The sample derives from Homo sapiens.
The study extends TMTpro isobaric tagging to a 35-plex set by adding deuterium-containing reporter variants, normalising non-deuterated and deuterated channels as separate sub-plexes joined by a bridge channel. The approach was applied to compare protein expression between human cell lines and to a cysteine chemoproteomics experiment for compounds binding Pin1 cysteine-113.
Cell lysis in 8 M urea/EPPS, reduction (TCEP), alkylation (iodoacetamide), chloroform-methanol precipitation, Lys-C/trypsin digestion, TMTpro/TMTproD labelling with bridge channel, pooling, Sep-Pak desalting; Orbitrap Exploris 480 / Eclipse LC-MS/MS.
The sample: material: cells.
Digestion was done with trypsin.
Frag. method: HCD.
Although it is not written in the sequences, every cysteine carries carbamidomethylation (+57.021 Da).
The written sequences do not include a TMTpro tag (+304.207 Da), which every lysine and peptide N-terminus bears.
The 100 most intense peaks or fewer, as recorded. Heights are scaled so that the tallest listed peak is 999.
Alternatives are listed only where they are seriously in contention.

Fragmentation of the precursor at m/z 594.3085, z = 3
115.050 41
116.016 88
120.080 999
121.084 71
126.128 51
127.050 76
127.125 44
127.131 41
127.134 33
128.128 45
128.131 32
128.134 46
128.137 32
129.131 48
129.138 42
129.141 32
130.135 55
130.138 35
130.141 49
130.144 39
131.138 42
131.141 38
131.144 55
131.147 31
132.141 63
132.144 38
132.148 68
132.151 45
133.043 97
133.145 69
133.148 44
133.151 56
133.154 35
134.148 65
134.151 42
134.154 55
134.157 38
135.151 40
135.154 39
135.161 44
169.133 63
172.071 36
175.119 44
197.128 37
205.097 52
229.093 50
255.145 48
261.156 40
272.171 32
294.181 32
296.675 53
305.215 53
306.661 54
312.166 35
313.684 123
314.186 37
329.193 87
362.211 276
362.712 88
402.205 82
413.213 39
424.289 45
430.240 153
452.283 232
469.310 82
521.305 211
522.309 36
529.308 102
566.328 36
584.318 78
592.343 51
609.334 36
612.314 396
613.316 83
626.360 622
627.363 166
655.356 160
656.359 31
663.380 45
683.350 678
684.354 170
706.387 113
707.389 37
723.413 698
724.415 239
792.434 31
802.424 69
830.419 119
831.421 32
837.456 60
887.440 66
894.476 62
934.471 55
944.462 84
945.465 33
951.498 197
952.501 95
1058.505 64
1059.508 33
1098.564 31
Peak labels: 115.050 int GG, 120.080 immonium F, 121.084 immonium F iso1, 126.128 tag reporter, 127.125 tag reporter, 127.131 tag reporter, 127.134 tag reporter, 128.128 tag reporter, 128.131 tag reporter, 128.134 tag reporter, 128.137 tag reporter, 129.131 tag reporter, 129.138 tag reporter, 129.141 tag reporter, 130.135 tag reporter, 130.138 tag reporter, 130.141 tag reporter, 130.144 tag reporter, 131.138 tag reporter, 131.141 tag reporter, 131.144 tag reporter, 131.147 tag reporter, 132.141 tag reporter, 132.144 tag reporter, 132.148 tag reporter, 132.151 tag reporter, 133.043 immonium C(cam), 133.145 tag reporter, 133.148 tag reporter, 133.151 tag reporter, 133.154 tag reporter, 134.148 tag reporter, 134.151 tag reporter, 134.154 tag reporter, 134.157 tag reporter, 135.151 tag reporter, 135.154 tag reporter, 135.161 tag reporter, 169.133 int PV-CO, 172.071 int GN, 175.119 y1, 197.128 int PV, 205.097 int FG, 229.093 int GGN, 255.145 y2-NH3, 272.171 y2, 294.181 int PPV, 305.215 cleaved tag, 312.166 y3-NH3, 313.684 y6++, 314.186 y6++ iso1, 329.193 y3, 362.211 y7++, 362.712 y7++ iso1, 413.213 y4-NH3, 424.289 a1, 430.240 y4, 452.283 b1, 529.308 y5, 584.318 a2, 609.334 y6-NH3, 612.314 b2, 613.316 b2 iso1, 626.360 y6, 627.363 y6 iso1, 655.356 a3, 656.359 a3 iso1, 683.350 b3, 684.354 b3 iso1, 706.387 y7-NH3, 707.389 y7-NH3 iso1, 723.413 y7, 724.415 y7 iso1, 802.424 a4, 830.419 b4, 831.421 b4 iso1, 837.456 y8, 887.440 b5, 894.476 y9, 934.471 y10-NH3, 944.462 b6, 945.465 b6 iso1, 951.498 y10, 952.501 y10 iso1, 1058.505 b7, 1059.508 b7 iso1, 1098.564 y11
Best candidate: FCAFGGNPPVTGPR
Match probability: 0.99
Calculated mass: 1779.9051 Da
Precursor error: -0.8 ppm
Matched intensity: 91%
Bonds covered: 13 of 13
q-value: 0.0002
Source protein: DNA-directed RNA polymerase I subunit RPA34 (POLR1G, O15446)
Protein positions: 149-162
Observed mass: 1779.904 Da
Stretches of unproven order: none